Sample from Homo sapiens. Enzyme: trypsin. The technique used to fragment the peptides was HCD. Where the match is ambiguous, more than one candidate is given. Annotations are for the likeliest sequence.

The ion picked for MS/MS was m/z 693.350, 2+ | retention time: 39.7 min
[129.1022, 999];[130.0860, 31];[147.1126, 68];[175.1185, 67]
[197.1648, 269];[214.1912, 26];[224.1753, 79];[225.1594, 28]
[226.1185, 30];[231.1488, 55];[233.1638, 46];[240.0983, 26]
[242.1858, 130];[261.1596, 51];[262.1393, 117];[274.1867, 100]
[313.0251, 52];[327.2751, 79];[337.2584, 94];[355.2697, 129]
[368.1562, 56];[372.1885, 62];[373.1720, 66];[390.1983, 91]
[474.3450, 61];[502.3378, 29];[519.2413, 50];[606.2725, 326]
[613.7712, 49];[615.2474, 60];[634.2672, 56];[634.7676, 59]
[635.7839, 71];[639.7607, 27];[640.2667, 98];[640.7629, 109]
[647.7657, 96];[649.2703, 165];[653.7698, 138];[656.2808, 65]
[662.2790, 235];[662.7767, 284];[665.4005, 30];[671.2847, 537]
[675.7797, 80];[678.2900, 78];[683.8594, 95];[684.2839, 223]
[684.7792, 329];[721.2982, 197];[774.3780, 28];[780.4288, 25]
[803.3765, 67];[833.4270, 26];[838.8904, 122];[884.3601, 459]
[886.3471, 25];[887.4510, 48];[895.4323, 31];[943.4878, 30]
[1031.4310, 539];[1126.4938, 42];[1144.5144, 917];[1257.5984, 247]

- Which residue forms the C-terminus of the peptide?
  K = lysine.

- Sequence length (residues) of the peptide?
  Length: 11 residues.

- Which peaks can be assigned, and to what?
  y1 at 147.11 | y2 at 262.14 | y3 at 390.20 | y4 at 519.24 | y5 at 606.27 | y6 at 721.30 | y7 at 884.36 | y8 at 1031.43 | y9 at 1144.51 | y10 at 1257.60 | b2 at 242.19 | b3 at 355.27 | b4 at 502.34 | b5 at 665.40 | b6 at 780.43 | y1-H2O at 129.10 | y1-NH3 at 130.09 | y3-H2O at 372.19 | y3-NH3 at 373.17 | y9-H2O at 1126.49 | b2-H2O at 224.18 | b2-NH3 at 225.16 | b3-H2O at 337.26 | a2 at 214.19 | a3 at 327.28 | a4 at 474.35 | int. LF-CO at 233.16 | int. LF at 261.16

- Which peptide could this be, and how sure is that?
  KILFYDSEQDK
Certainty: 0.99
Close rivals: none in contention